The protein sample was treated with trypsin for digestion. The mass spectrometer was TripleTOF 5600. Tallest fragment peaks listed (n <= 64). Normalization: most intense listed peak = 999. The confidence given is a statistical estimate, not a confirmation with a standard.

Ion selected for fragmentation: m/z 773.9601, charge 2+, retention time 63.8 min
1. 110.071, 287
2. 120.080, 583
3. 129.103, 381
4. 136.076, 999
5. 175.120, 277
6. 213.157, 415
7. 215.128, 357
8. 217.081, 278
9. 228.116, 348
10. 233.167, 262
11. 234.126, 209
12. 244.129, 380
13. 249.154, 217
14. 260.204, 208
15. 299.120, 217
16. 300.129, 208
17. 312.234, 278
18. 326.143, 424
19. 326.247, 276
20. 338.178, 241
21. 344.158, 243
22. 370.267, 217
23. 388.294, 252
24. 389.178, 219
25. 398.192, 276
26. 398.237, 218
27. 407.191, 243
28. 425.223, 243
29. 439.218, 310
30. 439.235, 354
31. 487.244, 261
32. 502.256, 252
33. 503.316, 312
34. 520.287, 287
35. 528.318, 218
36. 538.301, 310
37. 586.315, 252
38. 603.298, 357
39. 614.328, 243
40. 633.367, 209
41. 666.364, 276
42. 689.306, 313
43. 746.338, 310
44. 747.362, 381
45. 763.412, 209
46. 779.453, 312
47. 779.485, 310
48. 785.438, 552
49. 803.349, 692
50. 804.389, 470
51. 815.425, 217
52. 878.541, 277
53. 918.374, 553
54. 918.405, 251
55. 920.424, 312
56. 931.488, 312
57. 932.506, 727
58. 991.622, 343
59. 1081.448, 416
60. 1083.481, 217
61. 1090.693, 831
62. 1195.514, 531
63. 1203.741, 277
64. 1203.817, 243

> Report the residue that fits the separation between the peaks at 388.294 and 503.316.
The interval measures 115.022 and matches aspartate (D), residue mass 115.027.

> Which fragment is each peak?
129.103 -> y1-H2O; 136.076 -> imm Y; 326.143 -> b5-H2O; 326.247 -> int LVL; 344.158 -> b5; 388.294 -> y3; 407.191 -> int YDK; 439.235 -> b6-H2O; 503.316 -> y4; 538.301 -> b7-H2O; 878.541 -> y7; 991.622 -> y8; 1090.693 -> y9

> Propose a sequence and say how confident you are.
#1 GTGGALVLVLYDKIK: near certain, 99%

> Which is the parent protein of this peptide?
ADP/ATP translocase 4 (Slc25a31, Q3V132), residues 292 to 306.

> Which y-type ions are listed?
y3, y4, y7, y8 and y9.

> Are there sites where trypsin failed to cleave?
1 in total, after K13.

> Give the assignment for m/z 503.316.
m/z 503.316, ion y4, the last 4 residues (DKIK), charge 1+.